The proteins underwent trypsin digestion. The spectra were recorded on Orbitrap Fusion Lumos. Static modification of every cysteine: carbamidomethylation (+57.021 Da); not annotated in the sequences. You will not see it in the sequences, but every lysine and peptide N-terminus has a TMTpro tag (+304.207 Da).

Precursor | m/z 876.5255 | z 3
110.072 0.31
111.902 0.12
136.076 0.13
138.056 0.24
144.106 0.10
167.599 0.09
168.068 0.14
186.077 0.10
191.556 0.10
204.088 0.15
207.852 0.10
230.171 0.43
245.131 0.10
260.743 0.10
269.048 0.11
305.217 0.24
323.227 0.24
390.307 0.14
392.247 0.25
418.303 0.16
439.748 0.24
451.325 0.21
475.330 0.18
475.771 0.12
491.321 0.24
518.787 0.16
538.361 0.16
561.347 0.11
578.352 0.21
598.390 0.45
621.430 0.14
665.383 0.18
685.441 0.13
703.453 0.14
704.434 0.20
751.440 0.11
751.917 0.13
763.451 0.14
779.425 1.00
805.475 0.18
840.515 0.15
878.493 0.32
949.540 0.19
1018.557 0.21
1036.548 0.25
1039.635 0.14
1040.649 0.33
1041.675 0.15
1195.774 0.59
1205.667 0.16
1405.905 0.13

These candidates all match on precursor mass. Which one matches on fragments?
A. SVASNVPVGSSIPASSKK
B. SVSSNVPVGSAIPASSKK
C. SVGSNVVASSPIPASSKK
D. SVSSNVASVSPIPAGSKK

Selected: D, SVSSNVASVSPIPAGSKK.

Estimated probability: 99%
Assignments:
mz,ion
305.217,cleaved tag
392.247,b1
451.325,y1
491.321,b2
578.352,b3
598.390,y6 2+
665.383,b4
703.453,y8 2+
779.425,b5
878.493,b6
949.540,b7
1018.557,b8-H2O
1036.548,b8
1195.774,y6
1405.905,y8